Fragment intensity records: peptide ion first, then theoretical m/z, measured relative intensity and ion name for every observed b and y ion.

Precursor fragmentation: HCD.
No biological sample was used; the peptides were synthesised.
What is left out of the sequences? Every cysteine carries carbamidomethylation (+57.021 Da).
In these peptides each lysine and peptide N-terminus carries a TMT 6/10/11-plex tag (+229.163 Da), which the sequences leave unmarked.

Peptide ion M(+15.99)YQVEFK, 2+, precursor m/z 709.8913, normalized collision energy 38
376.276: 81 "y1"
377.206: 37 "b1"
523.344: 100 "y2"
540.269: 10 "b2"
652.387: 83 "y3"
668.328: 15 "b3"
751.455: 57 "y4"
767.396: 8 "b4"
879.514: 31 "y5"
896.439: 6 "b5"
1042.577: 42 "y6"

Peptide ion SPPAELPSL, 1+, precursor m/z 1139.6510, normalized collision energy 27
316.187: 2 "y3"
317.202: 11 "b1"
414.255: 1 "b2"
582.345: 7 "b4"
711.387: 44 "b5"
726.403: 2 "y7"
823.456: 100 "y8"
824.472: 94 "b6"
921.524: 3 "b7"
1008.556: 5 "b8"

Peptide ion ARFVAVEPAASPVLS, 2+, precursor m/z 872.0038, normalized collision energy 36
219.134: 27 "y2"
301.207: 7 "b1"
318.202: 2 "y3"
415.255: 32 "y4"
457.308: 7 "b2"
501.800: 46 "b7^2"
550.327: 41 "b8^2"
585.845: 75 "b9^2"
604.377: 2 "b3"
621.364: 80 "b10^2"
664.880: 100 "b11^2"
703.445: 5 "b4"
713.406: 15 "b12^2"
741.414: 4 "y8"
762.940: 30 "b13^2"
774.482: 10 "b5"
819.482: 5 "b14^2"
873.551: 17 "b6"
1002.593: 56 "b7"
1099.646: 2 "b8"
1170.683: 13 "b9"
1241.720: 15 "b10"
1328.752: 23 "b11"

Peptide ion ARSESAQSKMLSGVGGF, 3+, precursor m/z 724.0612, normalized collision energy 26
166.086: 100 "y1"

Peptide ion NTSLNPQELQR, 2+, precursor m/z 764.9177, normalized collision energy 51
175.119: 78 "y1"
303.178: 14 "y2"
344.213: 70 "b1"
416.262: 17 "y3"
445.261: 53 "b2"
532.293: 100 "b3"
545.304: 4 "y4"
645.377: 42 "b4"
673.363: 2 "y5"
759.420: 52 "b5"
770.416: 12 "y6"
884.458: 3 "y7"
1084.575: 2 "y9"

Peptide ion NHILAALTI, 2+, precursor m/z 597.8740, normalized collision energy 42
132.102: 4 "y1"
233.150: 12 "y2"
344.213: 10 "b1"
354.224: 50 "b4^2"
389.742: 46 "b5^2"
425.261: 6 "b6^2"
481.272: 100 "b2"
594.356: 29 "b3"
707.440: 14 "b4"
778.477: 16 "b5"
849.514: 8 "b6"